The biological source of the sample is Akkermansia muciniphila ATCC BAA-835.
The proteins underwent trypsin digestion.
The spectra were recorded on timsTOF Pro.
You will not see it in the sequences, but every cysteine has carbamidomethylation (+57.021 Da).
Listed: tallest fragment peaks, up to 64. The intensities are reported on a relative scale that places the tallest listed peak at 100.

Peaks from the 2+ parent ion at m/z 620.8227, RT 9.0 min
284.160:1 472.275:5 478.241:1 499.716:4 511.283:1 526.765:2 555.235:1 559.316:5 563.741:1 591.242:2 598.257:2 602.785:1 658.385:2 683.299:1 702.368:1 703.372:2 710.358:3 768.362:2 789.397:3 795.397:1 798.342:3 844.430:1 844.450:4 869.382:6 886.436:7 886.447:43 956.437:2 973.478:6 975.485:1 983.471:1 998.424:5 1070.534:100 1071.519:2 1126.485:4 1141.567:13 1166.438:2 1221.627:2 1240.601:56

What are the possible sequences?
#1 VAPSPSTEPVEK: confident

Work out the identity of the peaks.
472.275 is y4+; 478.241 is y9-H2O++; 526.765 is y10-H2O++; 702.368 is y6+; 789.397 is y7+; 886.447 is y8+; 973.478 is y9+; 1070.534 is y10+; 1141.567 is y11+

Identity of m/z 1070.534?
The signal at m/z 1070.534 is annotated y10+: the last 10 residues (PSPSTEPVEK), charge 1+.

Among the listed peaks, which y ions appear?
y4, y6, y7, y8, y9, y10 and y11.